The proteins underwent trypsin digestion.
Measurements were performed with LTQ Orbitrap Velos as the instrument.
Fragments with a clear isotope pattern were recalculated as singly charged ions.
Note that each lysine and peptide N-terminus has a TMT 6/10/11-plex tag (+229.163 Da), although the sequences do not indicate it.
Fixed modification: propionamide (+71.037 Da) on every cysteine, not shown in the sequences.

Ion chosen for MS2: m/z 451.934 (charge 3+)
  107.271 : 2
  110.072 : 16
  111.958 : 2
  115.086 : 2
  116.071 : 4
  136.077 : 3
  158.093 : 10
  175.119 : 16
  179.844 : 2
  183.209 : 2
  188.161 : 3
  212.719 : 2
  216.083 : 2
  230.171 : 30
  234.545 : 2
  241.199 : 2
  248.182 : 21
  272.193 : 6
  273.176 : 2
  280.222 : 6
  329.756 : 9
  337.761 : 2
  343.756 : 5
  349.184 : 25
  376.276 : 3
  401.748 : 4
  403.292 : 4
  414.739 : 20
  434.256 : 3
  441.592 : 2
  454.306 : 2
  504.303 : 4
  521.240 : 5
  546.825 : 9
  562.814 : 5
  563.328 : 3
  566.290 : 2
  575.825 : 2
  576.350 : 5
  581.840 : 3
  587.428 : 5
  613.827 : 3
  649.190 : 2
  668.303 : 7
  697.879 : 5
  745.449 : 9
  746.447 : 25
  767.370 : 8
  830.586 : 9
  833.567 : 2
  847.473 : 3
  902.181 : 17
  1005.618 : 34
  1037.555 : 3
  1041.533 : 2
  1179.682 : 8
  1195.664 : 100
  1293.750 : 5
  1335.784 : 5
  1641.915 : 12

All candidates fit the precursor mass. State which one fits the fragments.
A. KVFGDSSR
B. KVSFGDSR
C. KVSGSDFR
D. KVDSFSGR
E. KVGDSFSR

It's A: KVFGDSSR. The counts of b and y ions that match are 11 for A, 7 for B, 6 for C, 6 for D and 7 for E.

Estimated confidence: 99%
Assignments: y_1-NH3 (158.09), y_1 (175.12), whole tag (230.17), b_2++ (343.76), y_3 (349.18), y_5 (521.24), b_6++ (546.83), b_1 (587.43), y_6 (668.30), y_7 (767.37), b_3 (833.57), b_5 (1005.62), b_7 (1179.68)